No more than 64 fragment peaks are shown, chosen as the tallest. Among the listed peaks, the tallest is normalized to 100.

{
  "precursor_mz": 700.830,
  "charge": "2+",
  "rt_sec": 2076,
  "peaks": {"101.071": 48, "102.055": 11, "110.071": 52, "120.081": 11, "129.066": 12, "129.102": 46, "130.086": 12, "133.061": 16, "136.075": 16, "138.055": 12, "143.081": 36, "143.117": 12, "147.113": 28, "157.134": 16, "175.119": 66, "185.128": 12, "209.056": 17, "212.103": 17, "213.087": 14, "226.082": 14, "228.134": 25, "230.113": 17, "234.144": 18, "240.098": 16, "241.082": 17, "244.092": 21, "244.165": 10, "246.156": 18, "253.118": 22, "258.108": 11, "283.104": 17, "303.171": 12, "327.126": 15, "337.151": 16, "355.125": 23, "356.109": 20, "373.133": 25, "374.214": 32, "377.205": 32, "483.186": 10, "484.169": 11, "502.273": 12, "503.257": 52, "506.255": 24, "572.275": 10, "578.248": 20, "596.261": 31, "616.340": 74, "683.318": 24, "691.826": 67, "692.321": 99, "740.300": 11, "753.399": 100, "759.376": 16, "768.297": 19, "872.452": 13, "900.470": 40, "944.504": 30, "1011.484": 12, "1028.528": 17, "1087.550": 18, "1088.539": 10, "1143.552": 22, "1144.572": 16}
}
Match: QEDQFHLEQAR
Probability correct: 99%
Calculated monoisotopic mass: 1399.6480 Da; Explained intensity: 63%; Cleavages seen: 9 of 10; Measured neutral mass: 1399.645 Da; Order not fixed by the main ion series: Q1-E2
Fragment ions: {"y_1": 175.119, "y_2": 246.156, "y_3": 374.214, "y_4": 503.257, "y_5": 616.340, "y_6": 753.399, "y_6++": 377.205, "y_7": 900.470, "y_8": 1028.528, "y_9": 1143.552, "y_9++": 572.275, "b_2": 258.108, "b_3": 373.133, "b_9++": 578.248, "y_8-NH3": 1011.484, "y_8-NH3++": 506.255, "b_2-H2O": 240.098, "b_2-NH3": 241.082, "b_3-H2O": 355.125, "b_3-NH3": 356.109, "b_4-H2O": 483.186, "b_4-NH3": 484.169, "b_6-NH3": 768.297, "a_1": 101.071, "a_2": 230.113, "prec-H2O++": 691.826, "prec-NH3++": 692.321, "internal DQ": 244.092, "imm(E)": 102.055, "imm(H)": 110.071, "imm(F)": 120.081}

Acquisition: Sampled organism(s): Drosophila melanogaster. The digestion used trypsin. The peptide ions were fragmented by HCD; the mass spectrometer was Q Exactive.